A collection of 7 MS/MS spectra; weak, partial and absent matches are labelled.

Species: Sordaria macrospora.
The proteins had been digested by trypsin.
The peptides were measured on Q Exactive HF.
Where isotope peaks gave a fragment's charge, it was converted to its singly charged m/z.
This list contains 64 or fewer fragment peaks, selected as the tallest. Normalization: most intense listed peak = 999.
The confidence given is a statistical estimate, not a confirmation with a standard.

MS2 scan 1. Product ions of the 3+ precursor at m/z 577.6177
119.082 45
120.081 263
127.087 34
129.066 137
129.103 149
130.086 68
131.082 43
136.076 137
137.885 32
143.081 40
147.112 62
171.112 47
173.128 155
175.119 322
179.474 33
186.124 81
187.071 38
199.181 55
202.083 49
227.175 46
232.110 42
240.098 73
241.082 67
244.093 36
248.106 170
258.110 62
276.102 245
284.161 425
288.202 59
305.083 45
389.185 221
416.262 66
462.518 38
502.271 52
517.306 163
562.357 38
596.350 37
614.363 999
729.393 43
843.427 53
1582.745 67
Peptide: TC[Propionamide]LLEQENDPTQLR (confidence 75%)
Measured neutral mass: 1729.831 Da
What each peak is:
175.119,y1+
199.181,internal LL-CO
227.175,internal LL
240.098,internal EQ-H2O
244.093,internal EN
248.106,a2+
258.110,internal EQ
276.102,b2+
288.202,y2+
389.185,b3+
416.262,y3+
502.271,b4+
517.306,y4+
596.350,y5-H2O+
614.363,y5+
729.393,y6+
843.427,y7+

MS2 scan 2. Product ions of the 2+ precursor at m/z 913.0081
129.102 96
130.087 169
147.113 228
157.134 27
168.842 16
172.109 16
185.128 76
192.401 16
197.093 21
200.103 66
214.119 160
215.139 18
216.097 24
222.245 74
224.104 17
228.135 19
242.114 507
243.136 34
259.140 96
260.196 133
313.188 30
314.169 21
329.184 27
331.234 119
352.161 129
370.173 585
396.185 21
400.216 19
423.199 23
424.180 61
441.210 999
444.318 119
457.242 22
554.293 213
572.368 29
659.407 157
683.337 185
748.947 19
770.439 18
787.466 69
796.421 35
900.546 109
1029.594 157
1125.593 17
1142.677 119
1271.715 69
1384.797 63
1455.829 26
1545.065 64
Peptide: [Formyl]-NVQALEIELQSQLALK (confidence 85%)
PTMs: formylation on the N-terminus
Precursor error: +1.3 ppm
Measured neutral mass: 1824.002 Da
What each peak is:
129.102,y1-H2O+
130.087,y1-NH3+
147.113,y1+
157.134,internal AL-CO
172.109,internal QA-CO
185.128,internal AL
200.103,internal QA
214.119,a2+
215.139,internal LE-CO
216.097,internal QS
224.104,b2-H2O+
228.135,internal VQ
242.114,b2+
243.136,internal LE
260.196,y2+
313.188,internal QAL
314.169,internal ALE
329.184,internal LQS
331.234,y3+
352.161,b3-H2O+
370.173,b3+
400.216,internal SQLA
423.199,b4-H2O+
424.180,b4-NH3+
441.210,b4+
444.318,y4+
457.242,internal LQSQ
554.293,b5+
572.368,y5+
659.407,y6+
683.337,b6+
770.439,y7-NH3+
787.466,y7+
796.421,b7+
900.546,y8+
1029.594,y9+
1142.677,y10+
1271.715,y11+
1384.797,y12+
1455.829,y13+

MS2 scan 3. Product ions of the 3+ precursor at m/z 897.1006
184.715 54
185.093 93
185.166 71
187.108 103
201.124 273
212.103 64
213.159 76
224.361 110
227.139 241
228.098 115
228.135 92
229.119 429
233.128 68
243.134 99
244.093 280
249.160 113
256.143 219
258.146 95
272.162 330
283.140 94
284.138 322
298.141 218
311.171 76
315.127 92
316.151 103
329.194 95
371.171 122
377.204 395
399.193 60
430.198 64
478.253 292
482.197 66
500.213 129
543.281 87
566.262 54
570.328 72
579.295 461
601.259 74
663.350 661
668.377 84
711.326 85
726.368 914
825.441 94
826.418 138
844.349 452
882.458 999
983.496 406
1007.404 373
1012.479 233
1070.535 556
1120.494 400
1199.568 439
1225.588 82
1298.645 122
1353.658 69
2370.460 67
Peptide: SAIPWSETGADYIVESTGVFTTTEK (confidence 90%)
PTMs: none
Precursor error: -0.3 ppm
Measured neutral mass: 2688.280 Da
What each peak is:
185.166,internal IV-CO
201.124,internal VE-CO
213.159,internal IV
229.119,internal VE
244.093,internal GAD
256.143,internal PW-CO
258.146,y2-H2O+
272.162,b3+
284.138,internal PW
298.141,internal VES-H2O
316.151,internal VES
371.171,internal PWS
377.204,y3+
478.253,y4+
500.213,internal PWSE
579.295,y5+
601.259,internal PWSET
726.368,y6+
825.441,y7+
882.458,y8+
983.496,y9+
1070.535,y10+
1199.568,y11+
1298.645,y12+

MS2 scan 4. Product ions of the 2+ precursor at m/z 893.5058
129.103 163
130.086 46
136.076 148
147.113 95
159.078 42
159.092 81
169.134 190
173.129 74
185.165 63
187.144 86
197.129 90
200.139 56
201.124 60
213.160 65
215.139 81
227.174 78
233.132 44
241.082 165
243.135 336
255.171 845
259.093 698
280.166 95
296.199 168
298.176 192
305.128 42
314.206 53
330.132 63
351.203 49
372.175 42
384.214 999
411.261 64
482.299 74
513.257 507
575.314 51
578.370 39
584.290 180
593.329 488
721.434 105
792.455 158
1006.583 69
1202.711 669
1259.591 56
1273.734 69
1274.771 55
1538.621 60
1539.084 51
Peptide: [Formyl]-IIEEAPVTIAKPTTFK (confidence 90%)
PTMs: formylation on the N-terminus
Precursor error: +2.6 ppm
Measured neutral mass: 1784.997 Da
What each peak is:
129.103,y1-H2O+
130.086,y1-NH3+
147.113,y1+
169.134,internal PV-CO
173.129,internal VT-CO
187.144,internal TI-CO
197.129,internal PV
200.139,internal AK
201.124,internal VT
215.139,internal TI
227.174,a2+
241.082,internal EE-H2O
243.135,internal IE
255.171,b2+
259.093,internal EE
280.166,internal PVT-H2O
296.199,internal VTI-H2O
298.176,internal PVT
314.206,internal VTI
330.132,internal EEA
372.175,internal IEE
384.214,b3+
411.261,internal PVTI
482.299,internal PVTIA
513.257,b4+
575.314,y5-H2O+
584.290,b5+
593.329,y5+
721.434,y6+
792.455,y7+
1006.583,y9+
1202.711,y11+
1273.734,y12+

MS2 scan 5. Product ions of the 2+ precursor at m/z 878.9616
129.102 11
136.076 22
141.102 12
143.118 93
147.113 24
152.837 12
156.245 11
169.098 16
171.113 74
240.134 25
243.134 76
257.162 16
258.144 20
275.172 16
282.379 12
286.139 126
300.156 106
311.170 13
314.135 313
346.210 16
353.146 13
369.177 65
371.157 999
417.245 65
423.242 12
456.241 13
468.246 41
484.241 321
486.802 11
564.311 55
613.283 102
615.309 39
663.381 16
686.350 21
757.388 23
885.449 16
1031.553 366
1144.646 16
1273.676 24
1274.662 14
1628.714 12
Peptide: [Formyl]-GDLGIEIPAAEVFAAQK (confidence 90%)
PTMs: formylation on the N-terminus
Precursor error: +2.5 ppm
Measured neutral mass: 1755.909 Da
What each peak is:
129.102,y1-H2O+
141.102,internal PA-CO
143.118,internal LG-CO
147.113,y1+
169.098,internal PA
171.113,internal LG
240.134,internal PAA
243.134,internal IE
257.162,y2-H2O+
258.144,y2-NH3+
275.172,y2+
286.139,a3+
300.156,internal GIE
314.135,b3+
346.210,y3+
353.146,b4-H2O+
369.177,internal PAAE
371.157,b4+
417.245,y4+
468.246,internal PAAEV
484.241,b5+
564.311,y5+
613.283,b6+
663.381,y6+
1031.553,y10+
1144.646,y11+
1273.676,y12+

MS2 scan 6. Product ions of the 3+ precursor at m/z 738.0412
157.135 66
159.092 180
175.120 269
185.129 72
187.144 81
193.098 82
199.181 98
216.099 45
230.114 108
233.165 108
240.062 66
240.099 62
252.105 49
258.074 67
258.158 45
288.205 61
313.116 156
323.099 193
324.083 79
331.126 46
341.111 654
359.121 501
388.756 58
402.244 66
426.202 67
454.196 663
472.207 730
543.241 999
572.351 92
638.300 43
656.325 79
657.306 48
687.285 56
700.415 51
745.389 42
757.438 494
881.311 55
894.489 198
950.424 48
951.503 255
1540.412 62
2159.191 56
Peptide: [Formyl]-NDTLALIGYGSQGHGQGLNLR (confidence 90%)
PTMs: formylation on the N-terminus
Precursor error: -0.7 ppm
Measured neutral mass: 2211.102 Da
What each peak is:
157.135,internal LA-CO
175.120,y1+
185.129,internal LA
216.099,internal SQ
240.062,b2-H2O+
258.074,b2+
288.205,y2+
331.126,a3+
341.111,b3-H2O+
359.121,b3+
402.244,y3+
454.196,b4-H2O+
472.207,b4+
543.241,b5+
572.351,y5+
656.325,b6+
700.415,y6+
757.438,y7+
894.489,y8+
951.503,y9+

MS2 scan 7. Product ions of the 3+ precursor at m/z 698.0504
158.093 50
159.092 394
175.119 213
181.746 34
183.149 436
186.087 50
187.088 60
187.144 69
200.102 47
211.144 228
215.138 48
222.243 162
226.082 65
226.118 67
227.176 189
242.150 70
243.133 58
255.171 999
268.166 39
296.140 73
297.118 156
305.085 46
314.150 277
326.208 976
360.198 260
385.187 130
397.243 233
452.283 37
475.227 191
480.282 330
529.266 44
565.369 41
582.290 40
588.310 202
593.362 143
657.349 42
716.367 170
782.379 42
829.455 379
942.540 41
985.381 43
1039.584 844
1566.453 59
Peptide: [Formyl]-IIAATIENAQPILQIDNAR (confidence 85%)
PTMs: formylation on the N-terminus
Precursor error: -1.5 ppm
Measured neutral mass: 2091.129 Da
What each peak is:
158.093,y1-NH3+
175.119,y1+
183.149,internal PI-CO
186.087,internal NA
187.144,internal TI-CO
200.102,internal AQ
211.144,internal PI
215.138,internal TI
226.118,internal QP
227.176,a2+
242.150,internal LQ
243.133,internal IE
255.171,b2+
326.208,b3+
360.198,y3+
397.243,b4+
475.227,y4+
480.282,b5-H2O+
565.369,internal PILQI
588.310,y5+
593.362,b6-H2O+
716.367,y6+
829.455,y7+
942.540,y8+
1039.584,y9+